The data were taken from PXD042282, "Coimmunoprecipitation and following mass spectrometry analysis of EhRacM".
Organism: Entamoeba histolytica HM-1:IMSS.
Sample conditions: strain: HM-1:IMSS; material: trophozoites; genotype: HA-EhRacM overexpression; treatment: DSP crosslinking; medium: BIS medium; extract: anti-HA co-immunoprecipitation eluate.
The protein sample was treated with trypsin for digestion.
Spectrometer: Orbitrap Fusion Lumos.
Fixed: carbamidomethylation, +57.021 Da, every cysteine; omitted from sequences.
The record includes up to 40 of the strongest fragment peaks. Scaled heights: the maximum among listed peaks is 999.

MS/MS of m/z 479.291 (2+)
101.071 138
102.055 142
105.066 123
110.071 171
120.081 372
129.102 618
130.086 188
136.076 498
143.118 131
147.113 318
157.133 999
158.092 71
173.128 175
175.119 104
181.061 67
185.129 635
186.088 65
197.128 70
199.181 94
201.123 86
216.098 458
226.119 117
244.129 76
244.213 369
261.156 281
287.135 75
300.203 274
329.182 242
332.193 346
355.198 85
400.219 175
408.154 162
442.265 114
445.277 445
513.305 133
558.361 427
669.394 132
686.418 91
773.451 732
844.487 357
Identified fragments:
147.113: y1 +K
261.156: y2 +N
332.193: y3 +A
445.277: y4 +L
558.361: y5 +I
686.418: y6 +Q
773.451: y7 +S
844.487: y8 +A
185.129: b2 +LA
400.219: b4 +SQ
513.305: b5 +I
129.102: y1-H2O
130.086: y1-NH3
244.129: y2-NH3
669.394: y6-NH3
157.133: a2
158.092: AN-CO internal
186.088: AN internal
216.098: SQ internal
287.135: ASQ internal
329.182: SQI internal
442.265: SQIL internal
101.071: imm(Q)
Putative IDs:
1. LASQILANK [0.99]
Elemental formula: C42H76N12O13
Bonds covered: 8 of 8
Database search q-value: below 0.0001
Organism: Entamoeba histolytica
Neutral mass: 956.567 Da
Order taken from the database: none